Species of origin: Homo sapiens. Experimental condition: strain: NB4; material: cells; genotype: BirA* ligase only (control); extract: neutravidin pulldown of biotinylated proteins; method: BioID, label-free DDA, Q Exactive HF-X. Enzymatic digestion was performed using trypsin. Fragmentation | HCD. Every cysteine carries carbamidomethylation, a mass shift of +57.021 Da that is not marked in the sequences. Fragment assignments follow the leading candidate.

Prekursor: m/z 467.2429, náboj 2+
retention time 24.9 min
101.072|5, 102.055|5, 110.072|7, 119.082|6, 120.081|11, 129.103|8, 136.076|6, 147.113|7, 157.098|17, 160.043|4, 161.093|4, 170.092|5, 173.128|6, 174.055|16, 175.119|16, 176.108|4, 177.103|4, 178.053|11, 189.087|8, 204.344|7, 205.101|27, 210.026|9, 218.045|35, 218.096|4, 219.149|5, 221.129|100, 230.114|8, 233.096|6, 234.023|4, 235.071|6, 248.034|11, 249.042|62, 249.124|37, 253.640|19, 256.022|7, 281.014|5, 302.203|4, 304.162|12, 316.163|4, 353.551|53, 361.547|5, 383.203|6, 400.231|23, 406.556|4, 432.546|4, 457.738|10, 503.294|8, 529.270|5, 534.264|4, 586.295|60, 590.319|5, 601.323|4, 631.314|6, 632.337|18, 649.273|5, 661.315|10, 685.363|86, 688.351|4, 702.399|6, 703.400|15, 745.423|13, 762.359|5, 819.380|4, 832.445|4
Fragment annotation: 175.119 -> y1 +R, 400.231 -> y3 +PQ, 529.270 -> y4 +E, 586.295 -> y5 +G, 685.363 -> y6 +V, 249.124 -> b2 +TF, 631.314 -> b6, 383.203 -> y3-NH3, 221.129 -> a2, 129.103 -> internal VG-CO, 157.098 -> internal VG, 101.072 -> imm. Q, 102.055 -> imm. E, 120.081 -> imm. F
Peptide matches:
  TFVGEPQR	0.99
Monoisotopic mass: 932.4716 Da
Matched intensity: 43%
Bond coverage: 6 of 7
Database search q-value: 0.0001
From protein: Ubiquitin carboxyl-terminal hydrolase 36 (USP36, Q9P275)
Location: 815-822
Taxon: Homo sapiens
Order not fixed by the main ion series: T1-F2